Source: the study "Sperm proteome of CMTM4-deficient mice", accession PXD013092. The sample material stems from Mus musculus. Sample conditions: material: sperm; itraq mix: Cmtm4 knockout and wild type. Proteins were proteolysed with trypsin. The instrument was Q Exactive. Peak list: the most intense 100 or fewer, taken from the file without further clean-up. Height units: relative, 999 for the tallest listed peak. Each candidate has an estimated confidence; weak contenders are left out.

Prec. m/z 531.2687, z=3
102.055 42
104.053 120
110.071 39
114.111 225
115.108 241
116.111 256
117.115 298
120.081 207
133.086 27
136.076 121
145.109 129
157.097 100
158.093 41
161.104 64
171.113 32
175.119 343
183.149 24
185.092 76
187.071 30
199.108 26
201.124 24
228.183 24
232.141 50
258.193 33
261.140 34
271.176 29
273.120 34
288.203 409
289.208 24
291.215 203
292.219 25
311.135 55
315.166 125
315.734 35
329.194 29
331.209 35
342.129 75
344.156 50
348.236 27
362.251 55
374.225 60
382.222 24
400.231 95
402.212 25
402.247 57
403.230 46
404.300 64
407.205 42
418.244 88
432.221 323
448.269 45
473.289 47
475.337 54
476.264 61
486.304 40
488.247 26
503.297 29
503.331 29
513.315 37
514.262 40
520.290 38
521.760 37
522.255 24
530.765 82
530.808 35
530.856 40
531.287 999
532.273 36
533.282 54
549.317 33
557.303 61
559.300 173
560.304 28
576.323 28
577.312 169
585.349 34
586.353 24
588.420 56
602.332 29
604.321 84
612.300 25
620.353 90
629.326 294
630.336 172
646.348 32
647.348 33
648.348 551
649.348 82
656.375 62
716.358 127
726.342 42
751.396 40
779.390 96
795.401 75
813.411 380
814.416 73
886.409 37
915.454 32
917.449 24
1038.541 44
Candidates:
  [iTRAQ4plex]-PSFTAMPSPEDLR: 99%
PTMs: an iTRAQ 4-plex tag on the N-terminus
Elemental formula: C67[13C]3H110N17[15N]O22S
Calculated mass: 1590.7834 Da
Share of listed intensity explained: 56%
Bond coverage: 10 of 12
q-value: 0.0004
Protein match: Protein MENT (Ment, Q569E4)
Protein's organism: Mus musculus
Observed mass: 1590.784 Da
Residues whose order the peaks leave open: P1-S2, P9-E10
Fragment ions: imm(E) (102.055), imm(M) (104.053), reporter (114.111), reporter (115.108), reporter (116.111), reporter (117.115), imm(F) (120.081), cleaved tag (145.109), internal PS-CO (157.097), y1-NH3 (158.093), y1 (175.119), internal PS (185.092), y2-NH3 (271.176), y2 (288.203), y2 13C (289.208), y5++ (315.166), b2 (329.194), internal PED (342.129), y3 (403.230), y7++ (407.205), a3 (448.269), b3 (476.264), y4-H2O (514.262), a4 (549.317), b4-H2O (559.300), b4-H2O 13C (560.304), b4 (577.312), y5-NH3 (612.300), a5 (620.353), y5 (629.326), b5 (648.348), b5 13C (649.348), y6 (716.358), a6 (751.396), b6 (779.390), y7-H2O (795.401), y7 (813.411), y7 13C (814.416)